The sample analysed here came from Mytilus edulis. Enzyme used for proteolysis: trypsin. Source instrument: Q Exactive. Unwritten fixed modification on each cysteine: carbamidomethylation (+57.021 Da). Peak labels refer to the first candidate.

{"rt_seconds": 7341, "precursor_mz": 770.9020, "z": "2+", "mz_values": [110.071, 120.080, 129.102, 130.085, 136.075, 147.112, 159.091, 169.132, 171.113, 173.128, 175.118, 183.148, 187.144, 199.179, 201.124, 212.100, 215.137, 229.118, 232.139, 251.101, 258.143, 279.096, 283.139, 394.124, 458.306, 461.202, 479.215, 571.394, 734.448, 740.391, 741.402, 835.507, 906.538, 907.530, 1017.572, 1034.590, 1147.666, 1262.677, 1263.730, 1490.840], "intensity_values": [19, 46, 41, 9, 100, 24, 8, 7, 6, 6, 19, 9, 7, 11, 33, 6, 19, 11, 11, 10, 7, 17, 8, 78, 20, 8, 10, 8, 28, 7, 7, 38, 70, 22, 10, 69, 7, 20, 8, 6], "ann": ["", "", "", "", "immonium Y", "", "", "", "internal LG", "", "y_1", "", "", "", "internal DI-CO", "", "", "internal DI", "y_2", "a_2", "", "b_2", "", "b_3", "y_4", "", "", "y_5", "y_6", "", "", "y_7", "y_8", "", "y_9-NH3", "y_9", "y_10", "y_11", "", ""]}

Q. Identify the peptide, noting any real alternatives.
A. YDDIQATYLLLGR (almost certain, 99%)

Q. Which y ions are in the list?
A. y1, y2, y4, y5, y6, y7, y8, y9, y10 and y11.